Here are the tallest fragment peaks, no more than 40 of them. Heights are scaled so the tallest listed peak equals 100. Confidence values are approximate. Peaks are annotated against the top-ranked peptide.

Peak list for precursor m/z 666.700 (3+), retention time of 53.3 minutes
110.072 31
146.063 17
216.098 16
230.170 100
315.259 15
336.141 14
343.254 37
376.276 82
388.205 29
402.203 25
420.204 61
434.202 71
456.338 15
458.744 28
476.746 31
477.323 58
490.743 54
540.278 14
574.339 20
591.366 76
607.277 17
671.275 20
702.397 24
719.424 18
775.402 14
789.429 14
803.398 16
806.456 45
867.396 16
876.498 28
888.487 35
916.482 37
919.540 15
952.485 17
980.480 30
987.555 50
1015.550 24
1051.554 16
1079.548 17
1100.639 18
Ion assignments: [(230.170, "intact tag"), (376.276, "y1"), (591.366, "y3"), (434.202, "b7 2+"), (477.323, "y2"), (490.743, "b8 2+"), (806.456, "y5"), (916.482, "b8-CH4SO"), (110.072, "imm H"), (980.480, "b8"), (1015.550, "b9-CH4SO"), (702.397, "y4-NH3"), (671.275, "b5"), (574.339, "y3-NH3"), (719.424, "y4"), (1079.548, "b9"), (952.485, "a8"), (607.277, "b5-CH4SO"), (867.396, "b7"), (803.398, "b14-NH3 2+"), (1051.554, "a9"), (216.098, "internal SQ"), (919.540, "y6"), (789.429, "y5-NH3"), (336.141, "b5 2+"), (540.278, "b9 2+")]
Proposed sequence: [Acetyl]-M[Oxidation]MGHRPVLVLSQNTK[TMT6plex]
Match confidence: toss-up
Other contenders: [Acetyl]-MM[Oxidation]GHRPVLVLSQNTK[TMT6plex] [toss-up]
Localization is not certain.
Protein match: T-complex protein 1 subunit gamma (CCT3, P49368) | Residues: 1-15 | Precursor neutral mass: 1997.078 Da

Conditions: Sample source (organism): Homo sapiens. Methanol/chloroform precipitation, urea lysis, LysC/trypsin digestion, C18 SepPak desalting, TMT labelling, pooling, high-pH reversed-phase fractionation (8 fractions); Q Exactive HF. Sample conditions: run type: fraction series; material: cells; fraction: 7. Proteins were digested with trypsin. Fragment spectra were generated by HCD and measured on Q Exactive HF.